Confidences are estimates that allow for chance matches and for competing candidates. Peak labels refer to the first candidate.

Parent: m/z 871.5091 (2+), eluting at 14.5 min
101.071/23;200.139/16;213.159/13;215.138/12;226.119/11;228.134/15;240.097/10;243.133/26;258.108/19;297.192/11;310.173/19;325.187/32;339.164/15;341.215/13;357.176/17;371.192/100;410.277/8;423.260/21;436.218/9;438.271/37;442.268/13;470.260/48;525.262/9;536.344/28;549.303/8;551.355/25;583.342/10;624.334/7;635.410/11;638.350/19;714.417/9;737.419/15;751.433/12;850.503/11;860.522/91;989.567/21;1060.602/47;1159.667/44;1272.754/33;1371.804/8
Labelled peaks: 310.17 is y2 +YK, 423.26 is y3 +L, 536.34 is y4 +L, 635.41 is y5 +V, 860.52 is y8 +PGA, 989.57 is y9 +E, 1060.60 is y10 +A, 1159.67 is y11 +V, 1272.75 is y12 +I, 243.13 is b2 +IE, 371.19 is b3 +Q, 470.26 is b4 +V, 583.34 is b5 +I, 215.14 is a2, 442.27 is a4, 200.14 is int(QV-CO), 213.16 is int(VI), 226.12 is int(PGA), 228.13 is int(QV), 240.10 is int(EQ-H2O), 258.11 is int(EQ), 325.19 is int(PGAV), 339.16 is int(EQV-H2O), 341.22 is int(QVI), 357.18 is int(EQV), 438.27 is int(PGAVL), 551.36 is int(PGAVLL), 101.07 is imm. Q
Top hit: IEQVIVAEPGAVLLYK
Confidence in the match: firm, 99%
Other contenders: none
Modifications: none; Chemical formula: C82H136N18O23; Calculated mass: 1741.0026 Da; Intensity explained: 86%; Cleavages seen: 11 of 15; Neutral mass: 1741.004 Da; Residues the ladder does not order: I1-E2, P9-A11, Y15-K16

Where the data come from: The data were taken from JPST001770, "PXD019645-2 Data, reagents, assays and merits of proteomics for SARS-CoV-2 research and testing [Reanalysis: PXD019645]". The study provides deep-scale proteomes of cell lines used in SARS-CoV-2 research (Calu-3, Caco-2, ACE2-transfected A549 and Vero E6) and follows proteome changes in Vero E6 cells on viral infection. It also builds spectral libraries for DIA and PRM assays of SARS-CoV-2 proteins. Digestion: trypsin. Measured on Orbitrap Fusion Lumos.